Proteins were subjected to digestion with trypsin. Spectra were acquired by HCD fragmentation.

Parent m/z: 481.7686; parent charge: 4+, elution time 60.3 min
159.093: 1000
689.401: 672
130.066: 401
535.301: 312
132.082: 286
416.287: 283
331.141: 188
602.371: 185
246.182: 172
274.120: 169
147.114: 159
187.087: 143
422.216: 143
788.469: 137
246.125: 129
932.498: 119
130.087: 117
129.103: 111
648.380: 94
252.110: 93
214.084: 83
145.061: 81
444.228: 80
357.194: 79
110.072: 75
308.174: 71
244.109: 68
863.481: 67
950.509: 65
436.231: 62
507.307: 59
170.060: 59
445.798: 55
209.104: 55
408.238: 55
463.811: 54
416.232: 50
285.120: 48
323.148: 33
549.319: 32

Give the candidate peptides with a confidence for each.
  VAHNILSGASWVSWGLVK	almost certain

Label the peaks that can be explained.
110.072 (imm. H) | 129.103 (y1-18) | 130.087 (y1-17) | 145.061 (SG internal) | 147.114 (y1) | 159.093 (imm. W) | 209.104 (AH internal) | 244.109 (WG internal) | 246.125 (SW-28 internal) | 246.182 (y2) | 252.110 (HN internal) | 274.120 (SW internal) | 308.174 (b3) | 323.148 (AHN internal) | 331.141 (SWG internal) | 357.194 (WGL internal) | 416.287 (y4) | 422.216 (b4) | 436.231 (AHNI internal) | 444.228 (ASWV internal) | 507.307 (a5) | 535.301 (b5) | 602.371 (y5) | 648.380 (b6) | 689.401 (y6) | 788.469 (y7) | 863.481 (b9) | 932.498 (b10-18) | 950.509 (b10)